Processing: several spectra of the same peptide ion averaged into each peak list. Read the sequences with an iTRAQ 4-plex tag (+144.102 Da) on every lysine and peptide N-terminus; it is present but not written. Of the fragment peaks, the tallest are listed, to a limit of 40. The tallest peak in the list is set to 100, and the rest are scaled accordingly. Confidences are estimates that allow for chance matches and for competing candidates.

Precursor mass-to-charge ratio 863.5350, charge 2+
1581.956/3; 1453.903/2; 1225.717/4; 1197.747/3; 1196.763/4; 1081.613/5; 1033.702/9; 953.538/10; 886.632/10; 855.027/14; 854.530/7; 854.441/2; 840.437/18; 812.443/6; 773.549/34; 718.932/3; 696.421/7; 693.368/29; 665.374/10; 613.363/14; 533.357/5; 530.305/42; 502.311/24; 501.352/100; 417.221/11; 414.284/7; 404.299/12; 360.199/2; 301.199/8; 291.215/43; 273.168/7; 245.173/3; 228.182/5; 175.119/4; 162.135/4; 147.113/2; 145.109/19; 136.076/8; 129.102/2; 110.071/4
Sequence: QSGLYFIKPLK
Confidence: 99%
Other candidates: none found
Molecular formula: C75[13C]9H136N17[15N]3O18; Calculated monoisotopic mass: 1725.0554 Da; Cleavages seen: 10 of 10
What each peak is:
1581.956/3 n/a; 1453.903/2 y_10; 1225.717/4 b_8; 1197.747/3 y_7 isotope; 1196.763/4 y_7; 1081.613/5 n/a; 1033.702/9 y_6; 953.538/10 n/a; 886.632/10 y_5; 855.027/14 p-NH3 2+; 854.530/7 p-H2O 2+; 854.441/2 n/a; 840.437/18 b_6; 812.443/6 a_6; 773.549/34 y_4; 718.932/3 n/a; 696.421/7 int YFIK; 693.368/29 b_5; 665.374/10 a_5; 613.363/14 b_8 2+; 533.357/5 int FIK; 530.305/42 b_4; 502.311/24 a_4; 501.352/100 y_3; 417.221/11 b_3; 414.284/7 n/a; 404.299/12 y_2; 360.199/2 b_2; 301.199/8 n/a; 291.215/43 y_1; 273.168/7 b_1; 245.173/3 a_1; 228.182/5 n/a; 175.119/4 n/a; 162.135/4 n/a; 147.113/2 n/a; 145.109/19 whole tag; 136.076/8 immonium Y; 129.102/2 n/a; 110.071/4 n/a

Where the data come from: Sample source (organism): Plasmodium falciparum. The experiment used HCD for fragmentation.